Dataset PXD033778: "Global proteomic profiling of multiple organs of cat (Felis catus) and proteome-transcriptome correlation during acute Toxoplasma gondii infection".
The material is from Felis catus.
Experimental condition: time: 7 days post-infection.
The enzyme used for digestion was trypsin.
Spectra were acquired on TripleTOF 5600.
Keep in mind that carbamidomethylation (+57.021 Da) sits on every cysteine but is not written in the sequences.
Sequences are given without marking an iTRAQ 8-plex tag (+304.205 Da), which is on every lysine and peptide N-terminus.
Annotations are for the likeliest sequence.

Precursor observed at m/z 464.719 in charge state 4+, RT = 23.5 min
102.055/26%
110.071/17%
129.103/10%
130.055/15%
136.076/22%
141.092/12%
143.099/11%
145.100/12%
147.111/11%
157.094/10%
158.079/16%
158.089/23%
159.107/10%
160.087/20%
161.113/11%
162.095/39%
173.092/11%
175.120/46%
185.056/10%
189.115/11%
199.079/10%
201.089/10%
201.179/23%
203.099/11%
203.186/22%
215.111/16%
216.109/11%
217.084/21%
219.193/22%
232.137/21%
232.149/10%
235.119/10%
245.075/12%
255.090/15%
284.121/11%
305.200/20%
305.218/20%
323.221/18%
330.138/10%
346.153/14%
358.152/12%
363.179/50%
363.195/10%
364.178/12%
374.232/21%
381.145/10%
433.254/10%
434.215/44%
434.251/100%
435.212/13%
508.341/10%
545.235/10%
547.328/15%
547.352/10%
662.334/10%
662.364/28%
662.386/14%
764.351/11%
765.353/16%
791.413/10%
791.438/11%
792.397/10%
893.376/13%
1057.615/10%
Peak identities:
- 175.120: y(1)+
- 232.137: y(2)+
- 363.179: y(3)+
- 434.215: y(4)+
- 893.376: y(8)+
- 434.251: b(1)+
- 662.364: b(3)+
- 791.413: b(4)+
- 158.089: y(1)-NH3+
- 215.111: y(2)-NH3+
- 346.153: y(3)-NH3+
- 102.055: imm(E)
Candidate: ELDEATESNEAMGR, near certain
Molecular formula: C67[13C]7H122N21[15N]O31S; Calculated mass: 1854.8572 Da; Bonds covered: 8 of 13; Protein: Myosin heavy chain 11 (MYH11, A0ABI7XLU1); Residues: 1913-1926; Neutral mass: 1854.847 Da; Order not fixed by the main ion series: L2-D3, A5-T6, E7-E10